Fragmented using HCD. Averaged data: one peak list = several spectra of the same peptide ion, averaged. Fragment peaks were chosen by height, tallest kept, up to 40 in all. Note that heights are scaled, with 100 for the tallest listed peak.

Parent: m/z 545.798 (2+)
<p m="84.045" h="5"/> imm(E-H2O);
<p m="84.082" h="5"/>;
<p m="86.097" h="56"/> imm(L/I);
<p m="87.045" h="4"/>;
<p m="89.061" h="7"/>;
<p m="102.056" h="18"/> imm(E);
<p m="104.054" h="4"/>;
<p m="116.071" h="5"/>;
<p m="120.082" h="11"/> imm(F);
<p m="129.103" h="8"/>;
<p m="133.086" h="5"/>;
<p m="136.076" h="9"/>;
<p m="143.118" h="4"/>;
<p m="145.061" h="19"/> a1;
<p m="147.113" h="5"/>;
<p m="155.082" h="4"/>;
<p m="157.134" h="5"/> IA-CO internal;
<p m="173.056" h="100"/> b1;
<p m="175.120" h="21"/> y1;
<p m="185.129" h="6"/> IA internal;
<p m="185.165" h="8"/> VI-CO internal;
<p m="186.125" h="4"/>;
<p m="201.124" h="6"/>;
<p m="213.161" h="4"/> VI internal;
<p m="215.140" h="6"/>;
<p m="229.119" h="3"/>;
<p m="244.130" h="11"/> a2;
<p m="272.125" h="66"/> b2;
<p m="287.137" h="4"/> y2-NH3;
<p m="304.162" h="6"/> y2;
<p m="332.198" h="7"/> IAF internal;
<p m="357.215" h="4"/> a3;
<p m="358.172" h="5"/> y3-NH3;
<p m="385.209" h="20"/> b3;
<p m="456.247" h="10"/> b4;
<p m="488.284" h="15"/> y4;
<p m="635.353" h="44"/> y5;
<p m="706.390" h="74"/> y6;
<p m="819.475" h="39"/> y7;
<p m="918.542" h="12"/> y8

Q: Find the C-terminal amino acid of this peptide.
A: Arginine, R.

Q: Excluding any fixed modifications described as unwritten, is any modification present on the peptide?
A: Yes, it carries carbamylation on the N-terminus.

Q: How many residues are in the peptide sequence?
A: Residue count: 9.

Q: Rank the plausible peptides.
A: [+43.0058]-EVIAFLAER (confident, 99%)

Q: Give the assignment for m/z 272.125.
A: The peak at m/z 272.125 is b2: the first 2 residues (EV), charge 1+.